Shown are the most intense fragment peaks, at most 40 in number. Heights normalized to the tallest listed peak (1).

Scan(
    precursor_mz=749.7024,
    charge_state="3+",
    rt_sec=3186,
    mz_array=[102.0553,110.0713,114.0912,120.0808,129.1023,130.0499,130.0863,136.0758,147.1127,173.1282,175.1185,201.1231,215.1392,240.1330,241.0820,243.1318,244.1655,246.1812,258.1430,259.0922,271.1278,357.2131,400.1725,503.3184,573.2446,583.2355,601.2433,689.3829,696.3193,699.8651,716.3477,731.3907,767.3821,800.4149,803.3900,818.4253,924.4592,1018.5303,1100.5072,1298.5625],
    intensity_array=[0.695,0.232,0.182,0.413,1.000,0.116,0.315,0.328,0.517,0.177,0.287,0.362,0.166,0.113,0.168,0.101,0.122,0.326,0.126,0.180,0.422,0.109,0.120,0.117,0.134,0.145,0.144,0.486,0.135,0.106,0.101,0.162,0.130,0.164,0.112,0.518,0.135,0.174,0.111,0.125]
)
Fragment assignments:
147.11: y1
246.18: y2
503.32: y4
689.38: y6
818.43: y7
1018.53: y9
767.38: y13^2
924.46: y16^2
271.13: b2
400.17: b3
601.24: b5
1100.51: b9
129.10: y1-H2O
130.09: y1-NH3
357.21: y3-H2O
800.41: y7-H2O
583.24: b5-H2O
696.32: b6-H2O
1298.56: b11-H2O
114.09: a1
243.13: a2
173.13: internal-SL-CO
201.12: internal-SL
240.13: internal-KE-H2O
241.08: internal-EE-H2O
258.14: internal-KE
259.09: internal-EE
102.06: imm E
Candidate: (fo)-IEENSLKEEESIEGEKEVK (85%); or something else (15%)
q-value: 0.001 | Precursor neutral mass: 2246.085 Da

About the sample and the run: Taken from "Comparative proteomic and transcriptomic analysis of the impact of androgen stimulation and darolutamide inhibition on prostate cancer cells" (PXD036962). The sample derives from Homo sapiens. The sample: strain: VCaP; material: prostate cancer cell line. The peptides result from digestion with trypsin. The fragmentation method was HCD, and the measurements were made on Q Exactive Plus.